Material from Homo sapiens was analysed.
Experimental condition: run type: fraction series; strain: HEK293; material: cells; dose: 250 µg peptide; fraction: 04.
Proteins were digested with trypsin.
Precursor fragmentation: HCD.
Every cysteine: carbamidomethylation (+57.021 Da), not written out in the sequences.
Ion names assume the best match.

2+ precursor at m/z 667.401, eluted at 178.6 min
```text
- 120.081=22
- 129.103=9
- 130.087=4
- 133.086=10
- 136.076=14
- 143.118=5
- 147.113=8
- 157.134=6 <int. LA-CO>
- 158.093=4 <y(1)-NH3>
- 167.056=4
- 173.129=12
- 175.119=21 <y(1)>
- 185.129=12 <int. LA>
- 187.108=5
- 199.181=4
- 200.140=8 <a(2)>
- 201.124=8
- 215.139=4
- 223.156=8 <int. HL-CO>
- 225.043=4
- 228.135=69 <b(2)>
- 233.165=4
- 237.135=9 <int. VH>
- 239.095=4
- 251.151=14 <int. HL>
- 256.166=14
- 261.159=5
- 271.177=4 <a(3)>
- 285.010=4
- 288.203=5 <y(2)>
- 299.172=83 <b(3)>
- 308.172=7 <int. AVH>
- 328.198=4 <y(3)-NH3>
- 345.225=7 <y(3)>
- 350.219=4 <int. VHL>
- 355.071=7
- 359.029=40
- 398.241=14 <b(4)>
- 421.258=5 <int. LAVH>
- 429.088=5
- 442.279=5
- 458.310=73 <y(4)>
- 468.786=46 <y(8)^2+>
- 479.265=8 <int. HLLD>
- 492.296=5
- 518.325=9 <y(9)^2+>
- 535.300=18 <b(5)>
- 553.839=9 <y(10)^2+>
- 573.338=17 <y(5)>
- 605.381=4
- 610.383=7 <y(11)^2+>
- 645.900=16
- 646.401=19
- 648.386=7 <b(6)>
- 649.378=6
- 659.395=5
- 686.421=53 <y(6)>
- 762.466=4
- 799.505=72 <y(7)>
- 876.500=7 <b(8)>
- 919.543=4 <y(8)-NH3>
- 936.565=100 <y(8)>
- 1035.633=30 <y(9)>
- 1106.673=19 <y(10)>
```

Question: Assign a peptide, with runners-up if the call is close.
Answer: (carb)-ALAVHLLDLGLR 99%